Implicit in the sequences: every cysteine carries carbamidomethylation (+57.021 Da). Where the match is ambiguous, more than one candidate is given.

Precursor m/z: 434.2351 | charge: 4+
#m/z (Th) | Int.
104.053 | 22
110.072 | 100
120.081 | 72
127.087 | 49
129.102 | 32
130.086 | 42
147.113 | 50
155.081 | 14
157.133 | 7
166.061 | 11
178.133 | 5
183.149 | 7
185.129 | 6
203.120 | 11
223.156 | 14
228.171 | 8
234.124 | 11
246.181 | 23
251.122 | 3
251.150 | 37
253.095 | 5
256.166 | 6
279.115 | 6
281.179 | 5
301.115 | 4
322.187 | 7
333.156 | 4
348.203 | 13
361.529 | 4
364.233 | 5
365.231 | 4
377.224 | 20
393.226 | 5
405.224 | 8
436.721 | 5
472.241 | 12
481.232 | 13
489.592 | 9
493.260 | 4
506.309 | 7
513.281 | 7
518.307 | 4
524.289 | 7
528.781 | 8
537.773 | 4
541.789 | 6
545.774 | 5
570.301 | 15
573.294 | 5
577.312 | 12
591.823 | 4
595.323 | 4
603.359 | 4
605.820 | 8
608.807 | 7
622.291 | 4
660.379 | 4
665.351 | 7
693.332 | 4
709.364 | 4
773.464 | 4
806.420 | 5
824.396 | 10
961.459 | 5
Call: GPLHLAALHDNAFMVK
Conf.: 99%
Other contenders: none found
Mods: none | Chemical formula: C79H124N22O20S | Mass error: +1.7 ppm | Matched intensity: 83% | Backbone bonds with an ion: 14 of 15 | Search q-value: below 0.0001 | Source protein: Flagellar associated protein (CHLRE_14g614850v5, A0A2K3CXH6) | Organism: Chlamydomonas reinhardtii | Neutral mass: 1732.911 Da | Stretches of unproven order: G1-P2
Annotation: 104.053 Imm-M; 110.072 Imm-H; 120.081 Imm-F; 127.087 a2; 129.102 y1-H2O; 130.086 y1-NH3; 147.113 y1; 155.081 b2; 157.133 int(LA-CO); 185.129 int(LA); 223.156 int(LH-CO); 228.171 y2-H2O; 246.181 y2; 251.122 int(FM-CO); 251.150 int(LH); 253.095 int(HD); 256.166 int(LAA); 279.115 int(FM); 301.115 int(DNA); 322.187 int(HLA); 333.156 int(NAF); 348.203 int(PLH); 364.233 int(LHL); 377.224 y3; 393.226 int(HLAA); 405.224 b4; 481.232 y8^2+; 489.592 y13^3+; 513.281 b10^2+; 518.307 b5; 524.289 y4; 537.773 y9^2+; 570.301 b11^2+; 573.294 y10^2+; 595.323 y5; 603.359 int(PLHLAA); 605.820 b12^2+; 608.807 y11^2+; 660.379 b7; 665.351 y12^2+; 709.364 y6; 773.464 b8; 824.396 y7; 961.459 y8

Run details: Species sampled: Chlamydomonas reinhardtii. Recorded for this sample: strain: 21gr (CC-1690, mt+); genotype: wild type; material: cilia. Digestion: trypsin. Fragmentation by HCD; spectra measured on Q Exactive HF.